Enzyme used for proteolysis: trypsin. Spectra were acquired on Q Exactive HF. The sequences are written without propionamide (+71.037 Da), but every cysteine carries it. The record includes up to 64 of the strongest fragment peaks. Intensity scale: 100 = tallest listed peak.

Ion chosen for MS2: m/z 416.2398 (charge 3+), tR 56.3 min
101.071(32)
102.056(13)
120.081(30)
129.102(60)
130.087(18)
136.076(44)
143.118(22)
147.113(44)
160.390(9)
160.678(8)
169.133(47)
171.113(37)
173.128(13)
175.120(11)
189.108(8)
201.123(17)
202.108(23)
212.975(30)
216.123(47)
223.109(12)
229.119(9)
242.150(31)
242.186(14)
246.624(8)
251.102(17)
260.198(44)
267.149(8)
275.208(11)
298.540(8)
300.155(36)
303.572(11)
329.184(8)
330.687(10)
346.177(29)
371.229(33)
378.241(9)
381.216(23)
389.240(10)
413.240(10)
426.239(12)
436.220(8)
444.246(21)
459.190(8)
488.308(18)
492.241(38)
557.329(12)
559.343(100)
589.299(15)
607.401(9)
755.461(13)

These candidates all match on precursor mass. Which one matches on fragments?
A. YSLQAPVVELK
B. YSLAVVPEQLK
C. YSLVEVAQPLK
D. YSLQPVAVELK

D.

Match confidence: 0.99
Fragment assignments:
m/z 101.071: imm. Q
m/z 102.056: imm. E
m/z 129.102: y1-H2O
m/z 130.087: y1-NH3
m/z 136.076: imm. Y
m/z 143.118: int VA-CO
m/z 147.113: y1
m/z 171.113: int VA
m/z 173.128: int SL-CO
m/z 201.123: int SL
m/z 223.109: a2
m/z 229.119: int VE
m/z 242.150: int LQ
m/z 242.186: y2-H2O
m/z 251.102: b2
m/z 260.198: y2
m/z 300.155: int AVE
m/z 329.184: int SLQ
m/z 346.177: b3-H2O
m/z 371.229: y3-H2O
m/z 378.241: y7^2+
m/z 389.240: y3
m/z 413.240: int AVEL
m/z 488.308: y4
m/z 492.241: b4
m/z 559.343: y5
m/z 589.299: b5
m/z 755.461: y7